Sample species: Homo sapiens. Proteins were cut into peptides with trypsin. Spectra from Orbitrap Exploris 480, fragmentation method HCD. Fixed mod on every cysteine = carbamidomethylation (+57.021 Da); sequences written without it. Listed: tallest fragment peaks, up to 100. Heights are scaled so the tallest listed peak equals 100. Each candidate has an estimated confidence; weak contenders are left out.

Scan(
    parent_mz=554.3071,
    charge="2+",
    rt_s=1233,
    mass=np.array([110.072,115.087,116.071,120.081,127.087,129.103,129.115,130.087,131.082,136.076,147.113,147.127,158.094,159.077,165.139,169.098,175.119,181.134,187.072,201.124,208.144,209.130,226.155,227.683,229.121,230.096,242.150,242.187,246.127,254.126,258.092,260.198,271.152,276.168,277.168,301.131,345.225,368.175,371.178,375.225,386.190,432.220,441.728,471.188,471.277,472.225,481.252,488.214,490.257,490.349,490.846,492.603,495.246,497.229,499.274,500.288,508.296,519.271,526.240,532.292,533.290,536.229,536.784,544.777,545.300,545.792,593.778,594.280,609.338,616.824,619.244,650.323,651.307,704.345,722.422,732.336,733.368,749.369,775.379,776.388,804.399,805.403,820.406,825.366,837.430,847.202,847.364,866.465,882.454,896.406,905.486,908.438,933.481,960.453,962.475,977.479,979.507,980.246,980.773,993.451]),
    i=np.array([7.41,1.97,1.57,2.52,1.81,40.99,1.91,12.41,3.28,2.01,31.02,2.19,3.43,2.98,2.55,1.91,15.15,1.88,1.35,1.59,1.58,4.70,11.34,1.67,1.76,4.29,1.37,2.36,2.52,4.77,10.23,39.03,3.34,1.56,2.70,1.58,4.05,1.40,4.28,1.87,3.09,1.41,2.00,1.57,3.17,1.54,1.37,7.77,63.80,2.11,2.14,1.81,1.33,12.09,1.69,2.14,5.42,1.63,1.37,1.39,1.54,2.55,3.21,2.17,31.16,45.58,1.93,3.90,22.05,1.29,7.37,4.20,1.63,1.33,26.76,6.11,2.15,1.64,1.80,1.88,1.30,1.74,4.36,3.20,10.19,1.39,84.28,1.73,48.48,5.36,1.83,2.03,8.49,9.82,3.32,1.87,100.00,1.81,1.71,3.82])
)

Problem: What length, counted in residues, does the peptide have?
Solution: Its length is 9 residues.

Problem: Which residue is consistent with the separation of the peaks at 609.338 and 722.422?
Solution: The gap is 113.084, which matches leucine or isoleucine (L/I), residue mass 113.084.

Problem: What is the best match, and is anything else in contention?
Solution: {"KPCITYGLR": 0.90}

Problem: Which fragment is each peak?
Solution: 129.115 Imm-R, 136.076 Imm-Y, 158.094 y1-NH3, 175.119 y1, 208.144 b2-H2O, 209.130 b2-NH3, 226.155 b2, 230.096 internal-PC-CO, 258.092 internal-PC, 345.225 y3, 368.175 b3-H2O, 371.178 internal-PCI, 386.190 b3, 441.728 y7^2+, 471.277 a4, 472.225 internal-PCIT, 490.257 y8^2+, 499.274 b4, 545.300 precursor-H2O^2+, 545.792 precursor-NH3^2+, 609.338 y5, 722.422 y6, 820.406 b7, 882.454 y7, 933.481 b8, 962.475 y8-NH3, 979.507 y8
Probable co-eluting peptide: SREDMIDIK, 2+, precursor 553.78. Ions: 147.113 y1, 260.198 y2, 375.225 y3, 488.214 b4, 732.336 b6, 847.364 b7, 960.453 b8